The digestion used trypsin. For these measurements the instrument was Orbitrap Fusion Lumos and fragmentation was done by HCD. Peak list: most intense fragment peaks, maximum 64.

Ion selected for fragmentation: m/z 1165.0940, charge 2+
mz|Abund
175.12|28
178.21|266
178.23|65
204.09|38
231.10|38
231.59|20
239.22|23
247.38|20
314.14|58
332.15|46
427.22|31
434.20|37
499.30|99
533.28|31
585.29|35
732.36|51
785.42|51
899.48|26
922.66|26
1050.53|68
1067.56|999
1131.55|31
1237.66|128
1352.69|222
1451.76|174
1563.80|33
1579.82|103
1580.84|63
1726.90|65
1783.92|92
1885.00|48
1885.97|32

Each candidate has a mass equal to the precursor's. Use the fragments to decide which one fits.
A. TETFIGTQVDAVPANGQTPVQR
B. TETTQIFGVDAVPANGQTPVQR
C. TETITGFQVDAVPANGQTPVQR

Answer: C

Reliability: 99%
Labelled peaks:
175.12	y1
231.10	b2
314.14	b3-H2O
332.15	b3
427.22	b4-H2O
434.20	TGFQ internal
499.30	y4
585.29	b6-H2O
732.36	b7-H2O
785.42	y7
899.48	y8
1050.53	y10-NH3
1067.56	y10
1237.66	y12
1352.69	y13
1451.76	y14
1579.82	y15
1726.90	y16
1783.92	y17